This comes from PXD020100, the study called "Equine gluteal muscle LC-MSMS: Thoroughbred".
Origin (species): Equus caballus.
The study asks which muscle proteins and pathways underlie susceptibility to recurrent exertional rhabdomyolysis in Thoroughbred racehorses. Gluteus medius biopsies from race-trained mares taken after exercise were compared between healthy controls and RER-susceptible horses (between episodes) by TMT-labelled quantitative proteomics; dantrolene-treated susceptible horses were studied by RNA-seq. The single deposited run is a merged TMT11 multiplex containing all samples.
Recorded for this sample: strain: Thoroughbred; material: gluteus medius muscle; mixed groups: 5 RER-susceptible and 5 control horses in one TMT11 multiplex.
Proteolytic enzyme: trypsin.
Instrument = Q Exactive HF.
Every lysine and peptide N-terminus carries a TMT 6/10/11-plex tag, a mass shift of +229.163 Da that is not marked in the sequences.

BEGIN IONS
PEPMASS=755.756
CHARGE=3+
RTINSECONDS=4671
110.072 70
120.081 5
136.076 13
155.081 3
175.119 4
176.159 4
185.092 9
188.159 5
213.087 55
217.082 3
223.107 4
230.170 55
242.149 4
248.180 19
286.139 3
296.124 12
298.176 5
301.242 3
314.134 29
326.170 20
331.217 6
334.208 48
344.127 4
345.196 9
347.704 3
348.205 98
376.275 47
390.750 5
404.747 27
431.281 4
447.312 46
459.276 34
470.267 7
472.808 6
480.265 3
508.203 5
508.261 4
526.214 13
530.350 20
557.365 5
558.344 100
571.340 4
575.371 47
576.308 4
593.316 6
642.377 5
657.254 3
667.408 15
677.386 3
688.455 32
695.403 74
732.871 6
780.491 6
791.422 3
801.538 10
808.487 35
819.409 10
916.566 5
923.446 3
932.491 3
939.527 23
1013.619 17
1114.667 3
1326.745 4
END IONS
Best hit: TQVHIMPDTPDIIQAK (confident)
Chemical formula: C95[13C]8H171N23[15N]2O29S; Bond coverage: 14 of 15; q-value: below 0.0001; Neutral mass: 2264.246 Da
Marked peaks: 110.072 imm. H | 185.092 internal PD-CO | 213.087 internal PD | 217.082 internal DT | 230.170 whole tag | 242.149 internal IQ | 296.124 internal PDT-H2O | 314.134 internal PDT | 326.170 internal PDI | 331.217 b1 | 344.127 internal MPD | 348.205 b4++ | 376.275 y1 | 404.747 b5++ | 431.281 a2 | 447.312 y2 | 459.276 b2 | 470.267 b6++ | 526.214 internal PDTPD | 530.350 a3 | 558.344 b3 | 575.371 y3 | 576.308 b8++ | 667.408 a4 | 677.386 b4-H2O | 688.455 y4 | 695.403 b4 | 732.871 b11++ | 780.491 a5 | 801.538 y5 | 808.487 b5 | 916.566 y6 | 939.527 b6 | 1013.619 y7 | 1114.667 y8 | 1326.745 y10